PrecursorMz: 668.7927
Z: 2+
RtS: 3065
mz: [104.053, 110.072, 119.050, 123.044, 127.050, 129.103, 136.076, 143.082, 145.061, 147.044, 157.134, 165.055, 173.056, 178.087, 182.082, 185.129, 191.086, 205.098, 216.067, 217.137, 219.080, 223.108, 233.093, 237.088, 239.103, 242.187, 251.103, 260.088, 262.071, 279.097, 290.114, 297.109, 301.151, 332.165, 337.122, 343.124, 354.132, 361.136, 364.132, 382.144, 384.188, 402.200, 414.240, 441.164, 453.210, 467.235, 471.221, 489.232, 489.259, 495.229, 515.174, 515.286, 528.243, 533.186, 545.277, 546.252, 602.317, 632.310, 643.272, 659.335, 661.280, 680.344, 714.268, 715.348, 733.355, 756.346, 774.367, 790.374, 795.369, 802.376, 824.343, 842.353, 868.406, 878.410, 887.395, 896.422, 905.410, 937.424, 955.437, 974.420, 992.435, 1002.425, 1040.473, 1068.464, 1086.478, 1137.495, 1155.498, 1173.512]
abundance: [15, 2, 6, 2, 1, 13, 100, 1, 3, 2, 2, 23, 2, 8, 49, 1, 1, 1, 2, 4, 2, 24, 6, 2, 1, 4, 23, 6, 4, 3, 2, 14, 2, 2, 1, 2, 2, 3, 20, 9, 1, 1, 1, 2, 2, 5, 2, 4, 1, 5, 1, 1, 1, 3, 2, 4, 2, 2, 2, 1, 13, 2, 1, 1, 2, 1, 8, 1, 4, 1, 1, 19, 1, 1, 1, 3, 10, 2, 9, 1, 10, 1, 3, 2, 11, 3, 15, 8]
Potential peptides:
  YSMIKGDTSGDY [very high]
Modifications: none; Formula: C57H85N13O22S; Precursor error: +4.2 ppm; Explained intensity: 71%; Cleavages seen: 11 of 11; Protein: Annexin A5 (ANXA5, P08758); Neutral mass: 1335.571 Da; Residues whose order the peaks leave open: none
Labelled peaks: 182.082 -> y1, 297.109 -> y2, 354.132 -> y3, 441.164 -> y4, 714.268 -> y7, 842.353 -> y8, 955.437 -> y9, 1086.478 -> y10, 1173.512 -> y11, 251.103 -> b2, 382.144 -> b3, 495.229 -> b4, 680.344 -> b6, 795.369 -> b7, 896.422 -> b8, 1040.473 -> b10, 1155.498 -> b11, 279.097 -> y2-18, 824.343 -> y8-18, 937.424 -> y9-18, 1068.464 -> y10-18, 233.093 -> b2-18, 364.132 -> b3-18, 332.165 -> b6-17^2, 878.410 -> b8-18, 1137.495 -> b11-18, 223.108 -> a2, 467.235 -> a4, 127.050 -> internal SG-18, 145.061 -> internal SG, 173.056 -> internal GD, 191.086 -> internal SM-28, 219.080 -> internal SM, 242.187 -> internal IK, 260.088 -> internal SGD, 301.151 -> internal KGD, 361.136 -> internal GDTS, 402.200 -> internal KGDT, 104.053 -> imm. M, 136.076 -> imm. Y

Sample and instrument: The biological material was derived from Homo sapiens. The sample: extract: MHC class I immunoprecipitated peptides. No protease was used to prepare these peptides. Run on orbitrap.